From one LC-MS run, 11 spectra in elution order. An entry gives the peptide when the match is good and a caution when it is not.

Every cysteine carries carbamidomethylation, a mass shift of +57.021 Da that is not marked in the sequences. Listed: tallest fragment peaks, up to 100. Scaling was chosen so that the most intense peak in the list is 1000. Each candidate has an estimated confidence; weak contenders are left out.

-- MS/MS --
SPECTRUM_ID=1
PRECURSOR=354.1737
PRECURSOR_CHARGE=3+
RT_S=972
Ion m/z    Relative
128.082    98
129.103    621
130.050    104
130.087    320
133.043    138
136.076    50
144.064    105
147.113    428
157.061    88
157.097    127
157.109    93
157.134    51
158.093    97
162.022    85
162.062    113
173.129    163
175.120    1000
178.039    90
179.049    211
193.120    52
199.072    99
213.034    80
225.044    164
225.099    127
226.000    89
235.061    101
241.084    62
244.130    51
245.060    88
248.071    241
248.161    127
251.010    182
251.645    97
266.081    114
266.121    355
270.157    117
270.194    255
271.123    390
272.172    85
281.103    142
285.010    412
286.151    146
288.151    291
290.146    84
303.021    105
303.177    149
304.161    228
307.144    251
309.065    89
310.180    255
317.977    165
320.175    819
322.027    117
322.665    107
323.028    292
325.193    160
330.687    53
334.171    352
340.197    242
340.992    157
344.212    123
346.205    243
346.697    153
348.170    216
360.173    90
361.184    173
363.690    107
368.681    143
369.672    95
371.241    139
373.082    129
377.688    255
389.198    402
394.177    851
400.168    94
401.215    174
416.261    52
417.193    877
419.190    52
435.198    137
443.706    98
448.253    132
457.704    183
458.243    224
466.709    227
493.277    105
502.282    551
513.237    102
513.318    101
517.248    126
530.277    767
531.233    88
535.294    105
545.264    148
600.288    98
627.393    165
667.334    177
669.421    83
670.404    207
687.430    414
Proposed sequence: MREIHSCK (prob. 0.99)
Peaks accounted for:
ion	m/z
y1-H2O	129.10
y1-NH3	130.09
Imm-C(cam)	133.04
y1	147.11
y4++	266.12
b2-NH3	271.12
b2	288.15
y2	307.14
y5++	322.67
b5++	334.17
prec-H2O+++	348.17
b6-H2O++	368.68
b6++	377.69
a3	389.20
y3	394.18
b3-NH3	400.17
b3	417.19
b7++	457.70
a4	502.28
b4	530.28
y4	531.23
b5	667.33

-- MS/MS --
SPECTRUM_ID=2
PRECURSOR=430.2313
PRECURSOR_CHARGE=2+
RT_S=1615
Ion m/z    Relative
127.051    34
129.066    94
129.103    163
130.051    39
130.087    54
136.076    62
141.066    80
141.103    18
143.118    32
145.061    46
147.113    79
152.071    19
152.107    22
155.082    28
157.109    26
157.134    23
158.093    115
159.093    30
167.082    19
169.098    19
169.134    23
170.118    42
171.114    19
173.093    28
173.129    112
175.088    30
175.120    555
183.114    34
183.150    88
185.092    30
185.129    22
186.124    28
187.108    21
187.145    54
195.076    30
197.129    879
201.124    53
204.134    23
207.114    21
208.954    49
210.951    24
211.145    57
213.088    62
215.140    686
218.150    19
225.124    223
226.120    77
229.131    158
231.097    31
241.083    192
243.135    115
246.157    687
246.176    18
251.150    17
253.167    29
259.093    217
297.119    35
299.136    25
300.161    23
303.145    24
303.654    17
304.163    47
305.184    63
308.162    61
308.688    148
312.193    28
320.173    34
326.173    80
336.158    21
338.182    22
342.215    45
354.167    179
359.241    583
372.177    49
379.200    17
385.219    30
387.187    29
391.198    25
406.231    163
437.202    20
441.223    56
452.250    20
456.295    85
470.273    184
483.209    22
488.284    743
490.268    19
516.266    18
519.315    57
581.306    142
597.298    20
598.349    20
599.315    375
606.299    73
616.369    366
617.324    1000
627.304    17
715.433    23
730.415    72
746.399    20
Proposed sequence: ELEEIAR (prob. 0.95) / ELEEALR (prob. 0.05)
More than one sequence is compatible with the scan.
Peaks accounted for for the first candidate:
ion	m/z
y1-H2O	157.11
int IA-CO	157.13
y1-NH3	158.09
y1	175.12
int IA	185.13
a2	215.14
b2-H2O	225.12
y2-NH3	229.13
int EE-CO	231.10
int EE-H2O	241.08
b2	243.14
y2	246.16
int EE	259.09
y5-H2O++	300.16
y3-NH3	342.22
b3-H2O	354.17
y3	359.24
b3	372.18
y4-H2O	470.27
b4-H2O	483.21
y4	488.28
y5-H2O	599.32
y5	617.32
y6	730.42

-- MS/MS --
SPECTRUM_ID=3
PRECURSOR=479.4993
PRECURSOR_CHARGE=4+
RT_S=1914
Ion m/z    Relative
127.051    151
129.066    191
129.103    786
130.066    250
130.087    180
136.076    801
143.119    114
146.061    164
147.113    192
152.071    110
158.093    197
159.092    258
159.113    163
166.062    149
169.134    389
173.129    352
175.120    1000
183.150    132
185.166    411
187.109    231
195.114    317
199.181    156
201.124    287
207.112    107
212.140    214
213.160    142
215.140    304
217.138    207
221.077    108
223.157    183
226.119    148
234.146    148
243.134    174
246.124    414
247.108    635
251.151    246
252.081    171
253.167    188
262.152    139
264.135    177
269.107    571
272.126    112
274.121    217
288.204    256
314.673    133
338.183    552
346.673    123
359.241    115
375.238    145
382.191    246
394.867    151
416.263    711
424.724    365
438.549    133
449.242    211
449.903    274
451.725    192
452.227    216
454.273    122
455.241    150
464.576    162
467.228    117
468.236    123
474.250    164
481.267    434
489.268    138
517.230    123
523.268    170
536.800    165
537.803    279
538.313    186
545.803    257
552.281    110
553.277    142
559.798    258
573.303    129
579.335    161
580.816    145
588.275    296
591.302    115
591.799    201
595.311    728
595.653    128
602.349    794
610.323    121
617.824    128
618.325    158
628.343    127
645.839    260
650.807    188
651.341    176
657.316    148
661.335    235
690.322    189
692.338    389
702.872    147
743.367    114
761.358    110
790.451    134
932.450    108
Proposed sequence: MHLESKATRSGN(deam)WGALR (prob. 0.95)
Peaks accounted for:
ion	m/z
y1-NH3	158.09
Imm-W	159.09
y1	175.12
b2	269.11
y2	288.20
y3	359.24
b3	382.19
y4	416.26
b12+++	438.55
int HLES	467.23
y11++	595.31
y5	602.35
b12++	657.32
y13++	702.87

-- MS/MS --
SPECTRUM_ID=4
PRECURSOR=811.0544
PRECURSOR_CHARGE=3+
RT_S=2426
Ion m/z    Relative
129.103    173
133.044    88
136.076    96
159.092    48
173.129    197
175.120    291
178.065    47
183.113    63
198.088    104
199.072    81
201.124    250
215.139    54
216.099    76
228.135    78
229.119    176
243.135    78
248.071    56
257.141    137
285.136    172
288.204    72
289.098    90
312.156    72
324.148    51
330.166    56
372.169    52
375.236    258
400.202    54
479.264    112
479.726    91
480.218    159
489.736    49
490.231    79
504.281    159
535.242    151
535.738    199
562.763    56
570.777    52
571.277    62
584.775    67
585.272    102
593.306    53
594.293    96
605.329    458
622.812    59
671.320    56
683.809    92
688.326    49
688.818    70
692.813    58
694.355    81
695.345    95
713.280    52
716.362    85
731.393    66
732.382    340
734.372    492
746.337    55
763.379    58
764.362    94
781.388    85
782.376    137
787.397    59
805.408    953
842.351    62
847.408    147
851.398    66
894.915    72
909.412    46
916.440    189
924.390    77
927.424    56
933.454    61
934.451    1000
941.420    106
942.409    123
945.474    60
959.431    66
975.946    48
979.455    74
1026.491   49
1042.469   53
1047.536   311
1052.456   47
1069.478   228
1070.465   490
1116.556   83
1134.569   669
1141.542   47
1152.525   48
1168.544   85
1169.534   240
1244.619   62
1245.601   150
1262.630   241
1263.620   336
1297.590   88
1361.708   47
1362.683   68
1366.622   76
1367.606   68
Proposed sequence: VELHNTSCQ(deam)VQSLQ(deam)AETESLR (prob. 0.55) / VELHN(deam)TSCQVQSLQ(deam)AETESLR (prob. 0.30) / something else (prob. 0.15)
The site of the modification is ambiguous.
Peaks accounted for for the first candidate:
ion	m/z
Imm-C(cam)	133.04
y1	175.12
int NT-H2O	198.09
a2	201.12
int EL-CO	215.14
int NT	216.10
int VQ	228.14
b2	229.12
int EL	243.14
int SC	248.07
y2	288.20
int SLQ(deam)-H2O	312.16
int SLQ(deam)	330.17
y3	375.24
b4	479.26
y4	504.28
b9++	535.74
b10++	585.27
b5	593.31
y5	605.33
y11-H2O++	622.81
b12-H2O++	683.81
b12++	692.81
b6	694.36
y6-H2O	716.36
y6	734.37
b7-H2O	763.38
b7-NH3	764.36
b7	781.39
y7-H2O	787.40
y7	805.41
y8-H2O	916.44
b8-NH3	924.39
y8	934.45
b8	941.42
a9	1042.47
y9	1047.54
b9-H2O	1052.46
b9	1070.47
y10-H2O	1116.56
y10	1134.57
a10	1141.54
b10	1169.53
y11-H2O	1244.62
y11-NH3	1245.60
y11	1262.63
b11	1297.59
y12	1361.71
b12-H2O	1366.62
b12-NH3	1367.61

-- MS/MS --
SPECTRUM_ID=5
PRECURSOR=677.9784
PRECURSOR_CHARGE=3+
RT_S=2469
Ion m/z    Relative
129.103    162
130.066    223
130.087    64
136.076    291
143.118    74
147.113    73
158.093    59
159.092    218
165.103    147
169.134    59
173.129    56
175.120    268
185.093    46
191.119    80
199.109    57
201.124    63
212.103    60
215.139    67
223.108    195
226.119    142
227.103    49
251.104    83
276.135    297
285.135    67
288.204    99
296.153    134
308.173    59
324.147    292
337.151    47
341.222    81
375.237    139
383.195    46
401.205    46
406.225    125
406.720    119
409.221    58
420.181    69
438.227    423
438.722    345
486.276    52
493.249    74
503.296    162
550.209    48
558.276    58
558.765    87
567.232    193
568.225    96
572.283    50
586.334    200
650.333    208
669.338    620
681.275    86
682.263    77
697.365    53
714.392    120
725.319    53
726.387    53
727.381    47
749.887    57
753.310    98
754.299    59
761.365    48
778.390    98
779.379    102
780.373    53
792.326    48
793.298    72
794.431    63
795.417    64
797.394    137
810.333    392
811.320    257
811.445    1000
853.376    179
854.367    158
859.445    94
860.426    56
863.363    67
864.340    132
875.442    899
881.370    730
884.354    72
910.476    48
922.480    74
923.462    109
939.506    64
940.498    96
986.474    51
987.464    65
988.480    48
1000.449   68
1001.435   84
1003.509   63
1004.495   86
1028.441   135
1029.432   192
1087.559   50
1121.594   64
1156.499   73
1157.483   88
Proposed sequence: HWNEWGAFQ(deam)PQM(ox)QSLR (prob. 0.90)
Peaks accounted for:
ion	m/z
y1-NH3	158.09
Imm-W	159.09
y1	175.12
int GAF	276.14
y2	288.20
a2	296.15
b2	324.15
y3	375.24
y7-CH4SO++	406.23
b3-H2O	420.18
y7++	438.23
y4	503.30
b4-NH3	550.21
b4	567.23
y5-CH4SO	586.33
y5	650.33
y6-CH4SO	714.39
a5	725.32
b5	753.31
y6-NH3	761.37
y6	778.39
b6-H2O	792.33
b6	810.33
y7-CH4SO	811.45
a7	853.38
b7-H2O	863.36
b7-NH3	864.34
y7	875.44
b7	881.37
y8-H2O	986.47
y8-NH3	987.46
a8	1000.45
y8	1004.50
b8	1028.44
y9-CH4SO	1087.56
b9	1157.48

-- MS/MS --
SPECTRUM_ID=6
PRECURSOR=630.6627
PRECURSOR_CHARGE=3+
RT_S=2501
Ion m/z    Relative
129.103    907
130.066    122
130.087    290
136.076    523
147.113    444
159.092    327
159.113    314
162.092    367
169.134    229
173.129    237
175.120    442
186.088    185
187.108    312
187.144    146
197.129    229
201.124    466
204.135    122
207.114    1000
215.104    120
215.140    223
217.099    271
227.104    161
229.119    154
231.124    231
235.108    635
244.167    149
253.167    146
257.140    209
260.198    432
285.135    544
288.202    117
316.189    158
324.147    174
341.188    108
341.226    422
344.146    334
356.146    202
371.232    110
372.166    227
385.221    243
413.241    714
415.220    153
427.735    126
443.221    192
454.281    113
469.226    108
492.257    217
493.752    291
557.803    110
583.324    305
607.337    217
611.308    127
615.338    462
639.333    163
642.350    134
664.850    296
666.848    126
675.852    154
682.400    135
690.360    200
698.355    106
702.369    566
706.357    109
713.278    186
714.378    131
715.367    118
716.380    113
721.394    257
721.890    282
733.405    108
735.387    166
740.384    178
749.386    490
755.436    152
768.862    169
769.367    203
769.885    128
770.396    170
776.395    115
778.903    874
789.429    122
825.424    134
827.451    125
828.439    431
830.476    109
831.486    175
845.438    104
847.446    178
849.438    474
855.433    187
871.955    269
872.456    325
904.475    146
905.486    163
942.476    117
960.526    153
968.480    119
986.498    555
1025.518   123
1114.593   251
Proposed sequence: FSVN(deam)LDVKHFSPEELK (prob. 0.98)
Peaks accounted for:
ion	m/z
y1-H2O	129.10
y1-NH3	130.09
y1	147.11
a2	207.11
b2-H2O	217.10
b2	235.11
y2	260.20
int N(deam)LD	344.15
int PEE	356.15
y3-H2O	371.23
int HFS	372.17
int SVN(deam)L	415.22
y8++	493.75
y9++	557.80
y10++	607.34
y5	615.34
y11++	664.85
y6	702.37
y12++	721.39
y12++ 13C	721.89
y13-NH3++	770.40
y13++	778.90
y14++	828.44
y7	849.44
y15++	871.96
y15++ 13C	872.46
b8	904.48
b8 13C	905.49
y8-H2O	968.48
y8	986.50
y9	1114.59

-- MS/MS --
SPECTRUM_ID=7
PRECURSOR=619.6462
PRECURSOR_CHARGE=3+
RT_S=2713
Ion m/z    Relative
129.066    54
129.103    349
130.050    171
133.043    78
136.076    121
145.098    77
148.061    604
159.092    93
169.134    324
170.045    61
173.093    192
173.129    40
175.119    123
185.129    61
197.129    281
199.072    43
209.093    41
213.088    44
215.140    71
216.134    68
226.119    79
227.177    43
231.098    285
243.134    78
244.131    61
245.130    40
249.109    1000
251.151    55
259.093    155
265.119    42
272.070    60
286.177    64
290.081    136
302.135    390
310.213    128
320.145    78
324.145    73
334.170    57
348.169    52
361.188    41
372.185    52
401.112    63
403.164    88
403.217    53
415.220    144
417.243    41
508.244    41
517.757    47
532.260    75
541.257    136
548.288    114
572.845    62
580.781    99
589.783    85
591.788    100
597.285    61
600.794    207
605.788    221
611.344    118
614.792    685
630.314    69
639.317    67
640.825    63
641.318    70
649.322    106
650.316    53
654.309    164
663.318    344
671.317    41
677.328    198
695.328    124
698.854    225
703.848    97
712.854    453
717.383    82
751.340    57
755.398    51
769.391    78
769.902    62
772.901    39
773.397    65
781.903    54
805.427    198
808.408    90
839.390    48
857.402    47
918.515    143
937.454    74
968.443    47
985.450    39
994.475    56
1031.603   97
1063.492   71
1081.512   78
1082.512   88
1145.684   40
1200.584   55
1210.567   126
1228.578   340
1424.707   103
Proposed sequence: DKQWHLEGSFPVLATE (prob. 0.99)
Peaks accounted for:
ion	m/z
y1-H2O	130.05
int AT-CO	145.10
y1	148.06
Imm-W	159.09
int PV-CO	169.13
int AT	173.09
int LA	185.13
int PV	197.13
int LE-CO	215.14
a2	216.13
b2-H2O	226.12
y2-H2O	231.10
int LE	243.13
b2	244.13
int FP	245.13
y2	249.11
int HL	251.15
int LAT	286.18
y3-H2O	302.14
int PVL	310.21
y3	320.15
int WH	324.15
b5++	348.17
b3	372.19
y4-H2O	415.22
b9-H2O++	532.26
b9++	541.26
b10-H2O++	605.79
y6-H2O	611.34
b10++	614.79
b11-H2O++	654.31
b11++	663.32
b5	695.33
b12-H2O++	703.85
b12++	712.85
b13++	769.39
b6	808.41
b7	937.45
b8	994.48
b9-H2O	1063.49
b9	1081.51
b9 13C	1082.51
a10	1200.58
b10-H2O	1210.57
b10	1228.58
b12	1424.71

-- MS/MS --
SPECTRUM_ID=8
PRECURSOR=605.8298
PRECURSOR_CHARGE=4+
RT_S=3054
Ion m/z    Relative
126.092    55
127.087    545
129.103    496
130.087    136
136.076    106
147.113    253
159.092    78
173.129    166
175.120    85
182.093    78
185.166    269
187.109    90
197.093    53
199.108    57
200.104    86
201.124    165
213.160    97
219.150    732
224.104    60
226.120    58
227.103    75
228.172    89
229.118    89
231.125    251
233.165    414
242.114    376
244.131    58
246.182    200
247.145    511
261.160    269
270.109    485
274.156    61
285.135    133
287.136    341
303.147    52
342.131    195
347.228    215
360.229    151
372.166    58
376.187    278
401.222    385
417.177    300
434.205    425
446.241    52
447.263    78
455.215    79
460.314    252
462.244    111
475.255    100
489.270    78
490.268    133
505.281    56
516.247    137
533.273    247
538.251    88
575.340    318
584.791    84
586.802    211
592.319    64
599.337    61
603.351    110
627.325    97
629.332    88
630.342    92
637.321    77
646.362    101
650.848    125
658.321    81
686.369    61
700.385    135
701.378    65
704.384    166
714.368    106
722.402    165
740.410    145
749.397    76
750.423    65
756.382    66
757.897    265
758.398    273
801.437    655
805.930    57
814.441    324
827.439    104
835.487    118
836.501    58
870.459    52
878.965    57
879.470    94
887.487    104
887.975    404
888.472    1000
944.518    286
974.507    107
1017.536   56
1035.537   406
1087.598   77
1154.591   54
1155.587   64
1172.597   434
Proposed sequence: DK(carb)FVIFLDVKHFSPEDLTVK (prob. 0.65) / (carb)-DKFVIFLDVKHFSPEDLTVK (prob. 0.25)
The site of the modification is ambiguous.
Peaks accounted for for the first candidate:
ion	m/z
y1-H2O	129.10
y1-NH3	130.09
y1	147.11
int TV-CO	173.13
int VI-CO	185.17
int PE-CO	199.11
int TV	201.12
int VI	213.16
int FV-CO	219.15
int PE	227.10
y2-H2O	228.17
int LD	229.12
int IF-CO	233.17
y2	246.18
int FV	247.15
int IF	261.16
b2-NH3	270.11
int HF	285.14
b2	287.14
int PED	342.13
y3	347.23
int FVI	360.23
int HFS	372.17
int FLD	376.19
y7++	401.22
b3-NH3	417.18
b3	434.21
int PEDL	455.22
y4	460.31
int FLDV	475.26
int IFLD	489.27
a4	505.28
b4-NH3	516.25
b4	533.27
y5	575.34
y10++	586.80
y15+++	592.32
b5-NH3	629.33
b5	646.36
y11++	650.85
y6-H2O	686.37
y12++	700.39
y6	704.38
y13++	757.90
b12-NH3++	758.40
y7	801.44
y14-NH3++	805.93
y14++	814.44
y8-H2O	870.46
y15-H2O++	878.97
y15-H2O++ 13C	879.47
y15++	887.98
y8	888.47
y16++	944.52
y9-H2O	1017.54
y9	1035.54
y10-H2O	1154.59
y10-H2O 13C	1155.59
y10	1172.60

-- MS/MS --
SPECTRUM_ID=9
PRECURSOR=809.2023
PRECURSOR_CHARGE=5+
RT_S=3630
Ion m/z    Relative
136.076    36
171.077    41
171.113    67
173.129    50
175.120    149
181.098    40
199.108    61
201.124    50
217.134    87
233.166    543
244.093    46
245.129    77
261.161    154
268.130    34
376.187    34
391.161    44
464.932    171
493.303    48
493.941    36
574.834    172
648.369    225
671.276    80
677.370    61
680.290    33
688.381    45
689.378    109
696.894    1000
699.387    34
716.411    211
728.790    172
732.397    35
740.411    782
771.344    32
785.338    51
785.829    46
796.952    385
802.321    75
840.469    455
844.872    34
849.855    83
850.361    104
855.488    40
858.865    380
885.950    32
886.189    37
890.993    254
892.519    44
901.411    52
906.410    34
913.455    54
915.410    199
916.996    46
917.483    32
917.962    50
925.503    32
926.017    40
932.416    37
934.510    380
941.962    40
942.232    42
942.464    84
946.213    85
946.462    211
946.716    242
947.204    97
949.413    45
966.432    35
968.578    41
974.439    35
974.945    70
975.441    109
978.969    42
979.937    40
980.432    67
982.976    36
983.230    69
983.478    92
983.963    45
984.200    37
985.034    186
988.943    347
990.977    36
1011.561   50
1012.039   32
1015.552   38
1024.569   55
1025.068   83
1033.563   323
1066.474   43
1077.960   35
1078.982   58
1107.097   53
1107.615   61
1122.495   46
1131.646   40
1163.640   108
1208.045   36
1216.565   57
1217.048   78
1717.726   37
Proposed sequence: LFDQFFGEHLLESDLFPTSTSLSPFYLRPPSFLR with a calcium ion in place of two protons (+37.947 Da); the site is not settled (prob. 0.90)
Peaks accounted for:
ion	m/z
Imm-Y	136.08
int PT-CO	171.11
int SL-CO	173.13
y1	175.12
int PT-H2O	181.10
int PT	199.11
int SL	201.12
int FP-CO	217.13
a2	233.17
int DQ	244.09
int FP	245.13
b2	261.16
b3	376.19
int FDQ	391.16
y11+++	464.93
y8++	493.30
y12+++	493.94
y9++	574.83
y10++	648.37
y11-NH3++	688.38
y18+++	689.38
y11++	696.89
y6-NH3	699.39
y6	716.41
y12++	740.41
y13++	796.95
y14++	840.47
b14-H2O++	849.86
b14-NH3++	850.36
y7-NH3	855.49
b14++	858.87
y15++	890.99
b15-H2O++	906.41
b15++	915.41
y16-H2O++	925.50
y16++	934.51
b8-H2O	966.43
y8-NH3	968.58
b16-H2O++	979.94
b16-NH3++	980.43
y17++	985.03
b16++	988.94
y18++	1033.56
b18-H2O++	1078.98
y19++	1107.10
b19-H2O++	1122.50
y20++	1163.64

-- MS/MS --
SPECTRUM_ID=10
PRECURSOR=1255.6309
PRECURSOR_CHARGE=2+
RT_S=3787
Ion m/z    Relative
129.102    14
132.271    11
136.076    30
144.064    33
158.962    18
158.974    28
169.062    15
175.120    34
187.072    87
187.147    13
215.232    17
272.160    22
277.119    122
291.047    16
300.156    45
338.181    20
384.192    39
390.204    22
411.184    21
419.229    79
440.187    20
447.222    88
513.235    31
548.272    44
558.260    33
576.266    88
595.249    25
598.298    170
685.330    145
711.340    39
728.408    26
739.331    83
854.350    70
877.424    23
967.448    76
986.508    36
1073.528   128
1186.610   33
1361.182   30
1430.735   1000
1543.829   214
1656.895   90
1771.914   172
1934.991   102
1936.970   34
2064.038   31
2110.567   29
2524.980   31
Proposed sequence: EGLFEYDLLPFLSSTISPYYR (prob. 0.99)
Peaks accounted for:
ion	m/z
Imm-Y	136.08
b2-H2O	169.06
y1	175.12
b2	187.07
a3	272.16
int FE	277.12
b3	300.16
y2	338.18
int LFE	390.20
a4	419.23
b4	447.22
a5	548.27
b5-H2O	558.26
b5	576.27
y4	598.30
y5	685.33
a6	711.34
b6	739.33
b7	854.35
b8	967.45
y9	1073.53
y10	1186.61
y12	1430.74
y13	1543.83
y14	1656.90
y15	1771.91
y16	1934.99
y17	2064.04

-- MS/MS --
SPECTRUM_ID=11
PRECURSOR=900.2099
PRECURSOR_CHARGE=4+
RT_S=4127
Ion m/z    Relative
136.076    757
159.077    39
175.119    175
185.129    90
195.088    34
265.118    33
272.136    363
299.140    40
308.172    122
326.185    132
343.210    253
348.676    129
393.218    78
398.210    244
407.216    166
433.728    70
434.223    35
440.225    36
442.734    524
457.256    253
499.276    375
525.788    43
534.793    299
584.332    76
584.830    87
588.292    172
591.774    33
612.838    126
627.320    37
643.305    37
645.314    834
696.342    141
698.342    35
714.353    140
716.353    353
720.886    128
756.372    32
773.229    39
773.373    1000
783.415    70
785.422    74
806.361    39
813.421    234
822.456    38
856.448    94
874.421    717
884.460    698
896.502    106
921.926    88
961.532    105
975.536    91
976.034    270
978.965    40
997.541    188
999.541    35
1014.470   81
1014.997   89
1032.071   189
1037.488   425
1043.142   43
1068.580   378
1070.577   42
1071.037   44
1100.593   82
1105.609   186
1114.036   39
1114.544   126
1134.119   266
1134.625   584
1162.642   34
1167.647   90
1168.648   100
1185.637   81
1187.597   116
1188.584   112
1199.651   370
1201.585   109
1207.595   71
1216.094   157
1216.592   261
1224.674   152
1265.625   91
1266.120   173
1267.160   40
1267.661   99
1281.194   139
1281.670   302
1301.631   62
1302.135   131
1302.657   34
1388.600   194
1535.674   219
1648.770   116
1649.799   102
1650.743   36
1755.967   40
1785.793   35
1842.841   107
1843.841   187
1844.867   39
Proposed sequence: RN(deam)GQLGSVALAVGFSLALGHLFGMYYTGAGMNPAR (prob. 0.95)
Peaks accounted for:
ion	m/z
Imm-Y	136.08
int TG	159.08
y1	175.12
int AL	185.13
int GH	195.09
int YT	265.12
b2	272.14
int LGH	308.17
y3-NH3	326.19
y3	343.21
b7-H2O++	348.68
b8-H2O++	398.21
b8++	407.22
b9-H2O++	433.73
b9-NH3++	434.22
y4-NH3	440.23
b9++	442.73
y4	457.26
b10++	499.28
b11-H2O++	525.79
b11++	534.79
b12++	584.33
b12++ 13C	584.83
y5	588.29
y11-H2O++	591.77
b13++	612.84
b6	627.32
y6	645.31
b7-H2O	696.34
b7	714.35
y7	716.35
b15-H2O++	720.89
y8	773.37
a8	785.42
b8	813.42
y9	874.42
b9	884.46
y17++	921.93
b20++	975.54
b10	997.54
b21++	1032.07
y10	1037.49
b11	1068.58
b22++	1105.61
y21++	1114.04
b23++	1134.12
b23++ 13C	1134.63
b12	1167.65
b12 13C	1168.65
b24++	1199.65
y23++	1216.09
y23++ 13C	1216.59
b13	1224.67
y24++	1265.63
y24++ 13C	1266.12
y13	1388.60
y14	1535.67
y15	1648.77
b18	1755.97
y17	1842.84
y17 13C	1843.84

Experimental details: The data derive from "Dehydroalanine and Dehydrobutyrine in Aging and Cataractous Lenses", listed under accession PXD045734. Sample organism: Homo sapiens. Recorded for this sample: material: lens fiber cells; extract: urea-insoluble fraction; lens region: outer nucleus. Enzyme used for proteolysis: trypsin. Mass spectrometer: Q Exactive. Fragmentation method: HCD.